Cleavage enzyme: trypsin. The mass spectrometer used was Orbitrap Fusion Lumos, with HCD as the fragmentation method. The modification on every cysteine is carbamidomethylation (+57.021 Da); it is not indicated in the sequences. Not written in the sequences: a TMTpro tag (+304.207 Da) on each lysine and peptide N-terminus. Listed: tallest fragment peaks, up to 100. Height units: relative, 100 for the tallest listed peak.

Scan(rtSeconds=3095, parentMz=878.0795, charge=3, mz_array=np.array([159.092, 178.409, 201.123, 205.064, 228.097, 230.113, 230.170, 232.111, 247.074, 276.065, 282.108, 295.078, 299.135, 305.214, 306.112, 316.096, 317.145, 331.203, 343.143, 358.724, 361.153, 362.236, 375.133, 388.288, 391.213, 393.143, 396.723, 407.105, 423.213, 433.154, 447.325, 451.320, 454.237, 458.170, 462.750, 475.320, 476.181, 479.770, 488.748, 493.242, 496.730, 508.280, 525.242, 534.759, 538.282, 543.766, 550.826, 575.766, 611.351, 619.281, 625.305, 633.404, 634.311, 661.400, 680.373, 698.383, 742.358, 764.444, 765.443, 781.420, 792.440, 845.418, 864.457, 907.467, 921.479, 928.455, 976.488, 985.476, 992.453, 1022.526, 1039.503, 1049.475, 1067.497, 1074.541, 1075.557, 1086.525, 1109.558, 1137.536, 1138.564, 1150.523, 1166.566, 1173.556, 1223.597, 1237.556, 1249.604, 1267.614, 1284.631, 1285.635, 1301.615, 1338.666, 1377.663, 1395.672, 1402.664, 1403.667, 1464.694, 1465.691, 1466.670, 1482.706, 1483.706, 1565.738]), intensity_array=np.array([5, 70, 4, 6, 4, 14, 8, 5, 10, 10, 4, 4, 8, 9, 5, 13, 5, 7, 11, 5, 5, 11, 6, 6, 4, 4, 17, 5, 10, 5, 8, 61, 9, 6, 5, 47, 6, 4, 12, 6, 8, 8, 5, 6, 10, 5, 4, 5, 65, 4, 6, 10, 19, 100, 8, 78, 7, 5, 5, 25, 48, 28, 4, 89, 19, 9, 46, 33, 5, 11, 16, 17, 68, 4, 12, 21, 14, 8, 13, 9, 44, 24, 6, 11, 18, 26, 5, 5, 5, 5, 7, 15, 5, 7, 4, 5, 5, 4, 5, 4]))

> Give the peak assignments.
159.09 = W immonium | 201.12 = internal VT | 205.06 = internal GM[Oxidation] | 230.11 = internal TQ | 247.07 = internal MD | 276.07 = internal DC | 295.08 = internal M[Oxidation]M[Oxidation] | 299.14 = internal TQS-H2O | 305.21 = tag ion | 306.11 = internal TGM[Oxidation] | 317.15 = internal TQS | 343.14 = internal CVT-H2O | 361.15 = internal CVT | 362.24 = b1 | 375.13 = internal DCV | 391.21 = y4-CH4SO(2+) | 393.14 = internal STGM[Oxidation] | 407.11 = internal MDC | 423.21 = y4(2+) | 433.15 = internal WMD | 447.33 = a2 | 451.32 = y1 | 475.32 = b2 | 476.18 = internal DCVT | 493.24 = y6-CH4SO(2+) | 496.73 = y5(2+) | 525.24 = y6(2+) | 543.77 = y7-CH4SO(2+) | 575.77 = y7(2+) | 611.35 = y2 | 619.28 = y8(2+) | 633.40 = a3 | 661.40 = b3 | 680.37 = y3-H2O | 698.38 = y3 | 764.44 = a4 | 781.42 = y4-CH4SO | 792.44 = b4 | 845.42 = y4 | 907.47 = b5 | 928.46 = y5-CH4SO | 985.48 = y6-CH4SO | 992.45 = y5 | 1039.50 = a6 | 1049.48 = y6 | 1067.50 = b6 | 1086.53 = y7-CH4SO | 1138.56 = a7 | 1150.52 = y7 | 1166.57 = b7 | 1173.56 = y8-CH4SO | 1237.56 = y8 | 1249.60 = b8-H2O | 1267.61 = b8 | 1301.62 = y9-CH4SO | 1377.66 = b9-H2O | 1395.67 = b9 | 1402.66 = y10-CH4SO | 1403.67 = y10-CH4SO isotope | 1464.69 = b10-H2O | 1465.69 = b10-NH3 | 1466.67 = y10 | 1482.71 = b10 | 1483.71 = b10 isotope | 1565.74 = y11

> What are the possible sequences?
1. GLWMDCVTQSTGM[Oxidation]M[Oxidation]SCK, probability 99%

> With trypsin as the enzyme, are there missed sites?
Missed cleavages: none.

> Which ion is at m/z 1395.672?
The m/z 1395.672 peak is b9, meaning the first 9 residues (GLWMDCVTQ), charge 1+.

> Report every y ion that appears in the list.
y1, y2, y3, y4, y5, y6, y7, y8, y10 and y11.